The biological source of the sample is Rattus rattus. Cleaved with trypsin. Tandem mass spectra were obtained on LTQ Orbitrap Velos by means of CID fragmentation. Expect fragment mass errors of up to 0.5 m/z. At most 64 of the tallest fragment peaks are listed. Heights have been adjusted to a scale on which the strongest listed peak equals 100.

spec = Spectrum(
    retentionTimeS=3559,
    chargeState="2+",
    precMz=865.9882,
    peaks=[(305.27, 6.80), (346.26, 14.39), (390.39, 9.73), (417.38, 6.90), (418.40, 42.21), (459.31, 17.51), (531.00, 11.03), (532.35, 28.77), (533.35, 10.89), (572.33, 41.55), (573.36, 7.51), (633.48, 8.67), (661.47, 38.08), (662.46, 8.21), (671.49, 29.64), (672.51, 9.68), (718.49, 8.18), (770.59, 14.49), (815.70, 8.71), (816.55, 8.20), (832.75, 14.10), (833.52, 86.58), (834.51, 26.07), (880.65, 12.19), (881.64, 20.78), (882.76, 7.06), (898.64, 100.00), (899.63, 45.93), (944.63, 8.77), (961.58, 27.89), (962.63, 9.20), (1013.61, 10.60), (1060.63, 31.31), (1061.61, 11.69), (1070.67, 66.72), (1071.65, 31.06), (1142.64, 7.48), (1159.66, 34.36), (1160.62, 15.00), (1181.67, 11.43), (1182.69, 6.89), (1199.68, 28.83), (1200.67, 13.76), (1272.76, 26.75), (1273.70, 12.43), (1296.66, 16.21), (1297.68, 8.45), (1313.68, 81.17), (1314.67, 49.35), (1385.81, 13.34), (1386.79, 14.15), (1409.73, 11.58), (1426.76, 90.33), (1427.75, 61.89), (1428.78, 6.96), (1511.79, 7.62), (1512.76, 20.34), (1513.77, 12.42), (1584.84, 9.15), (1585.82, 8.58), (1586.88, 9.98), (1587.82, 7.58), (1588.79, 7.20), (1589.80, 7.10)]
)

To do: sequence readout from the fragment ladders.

Precursor neutral mass is 1729.962 Da (m/z 865.9882, charge state 2+).

In the y series, reading runs from the C-terminus and begins at water plus a proton (19.018):
y(n) 346.26: +327.24 = unidentified residues
y(n) 459.31: +113.05 = L/I
y(n) 572.33: +113.02 = L/I
y(n) 671.49: +99.16 = V
y(n) 770.59: +99.10 = V
y(n) 898.64: +128.05 = Q
y(n) 1013.61: +114.97 = D
y(n) 1070.67: +57.06 = G
y(n) 1199.68: +129.01 = E
y(n) 1313.68: +114.00 = N
Last y -> MH+ (whole peptide): 417.29 = L/I with the terminal +304.21

b series | from N-terminus | start H+ (1.007):
b1 418.40: +417.39 = L/I with the terminal +304.21
b2 532.35: +113.95 = N
b3 661.47: +129.12 = E
b4 718.49: +57.02 = G
b5 833.52: +115.03 = D
b6 961.58: +128.06 = Q
b7 1060.63: +99.05 = V
b8 1159.66: +99.03 = V
b9 1272.76: +113.10 = L/I
b10 1385.81: +113.05 = L/I
Step from the final b ion to the whole peptide (MH+ - H2O): 327.15 = unidentified residues

That gives (+304.21)-LNEGDQVVLL<327.24>; these steps do not settle the rest. Read L as L or I.

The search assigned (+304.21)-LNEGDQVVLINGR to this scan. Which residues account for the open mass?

- NGR: calculated 327.166, observed 327.24
Total: 1729.963 Da calculated, 1729.962 Da from the precursor.

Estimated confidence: firm
Fragment matches: 346.26 y3; 390.39 a1; 418.40 b1; 459.31 y4; 532.35 b2; 533.35 b2 iso1; 572.33 y5; 573.36 y5 iso1; 633.48 a3; 661.47 b3; 662.46 b3 iso1; 671.49 y6; 672.51 y6 iso1; 718.49 b4; 770.59 y7; 833.52 b5; 834.51 b5 iso1; 881.64 y8-NH3; 882.76 y8-NH3 iso1; 898.64 y8; 899.63 y8 iso1; 961.58 b6; 962.63 b6 iso1; 1013.61 y9; 1060.63 b7; 1061.61 b7 iso1; 1070.67 y10; 1071.65 y10 iso1; 1142.64 b8-NH3; 1159.66 b8; 1160.62 b8 iso1; 1181.67 y11-H2O; 1199.68 y11; 1200.67 y11 iso1; 1272.76 b9; 1273.70 b9 iso1; 1296.66 y12-NH3; 1297.68 y12-NH3 iso1; 1313.68 y12; 1314.67 y12 iso1; 1385.81 b10; 1386.79 b10 iso1